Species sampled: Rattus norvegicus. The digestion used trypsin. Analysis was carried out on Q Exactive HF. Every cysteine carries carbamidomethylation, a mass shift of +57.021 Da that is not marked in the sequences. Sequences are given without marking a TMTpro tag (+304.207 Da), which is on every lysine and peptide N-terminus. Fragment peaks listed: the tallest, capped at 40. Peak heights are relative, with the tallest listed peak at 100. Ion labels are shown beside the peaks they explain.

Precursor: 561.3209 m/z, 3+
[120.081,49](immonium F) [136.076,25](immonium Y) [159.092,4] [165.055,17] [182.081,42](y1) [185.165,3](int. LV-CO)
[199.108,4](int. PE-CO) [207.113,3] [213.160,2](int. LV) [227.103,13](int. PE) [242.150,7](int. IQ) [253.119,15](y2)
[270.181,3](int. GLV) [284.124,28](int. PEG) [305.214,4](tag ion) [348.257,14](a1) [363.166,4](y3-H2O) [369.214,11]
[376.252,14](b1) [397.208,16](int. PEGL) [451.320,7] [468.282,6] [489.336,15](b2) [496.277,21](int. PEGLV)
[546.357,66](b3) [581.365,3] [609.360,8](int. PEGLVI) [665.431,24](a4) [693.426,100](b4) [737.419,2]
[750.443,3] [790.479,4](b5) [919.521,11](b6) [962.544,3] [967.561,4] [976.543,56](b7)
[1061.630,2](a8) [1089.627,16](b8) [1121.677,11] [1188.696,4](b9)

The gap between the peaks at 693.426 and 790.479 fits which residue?
That is a gap of 97.053, so it matches proline (P) (residue mass 97.053).

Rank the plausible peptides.
ALGFPEGLVIQAY
Conf.: high

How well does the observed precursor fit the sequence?
theoretical_mz=561.3210; error=-0.2 ppm.

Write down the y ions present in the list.
y1 and y2.

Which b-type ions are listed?
b1, b2, b3, b4, b5, b6, b7, b8 and b9.

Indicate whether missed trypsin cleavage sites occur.
None were missed.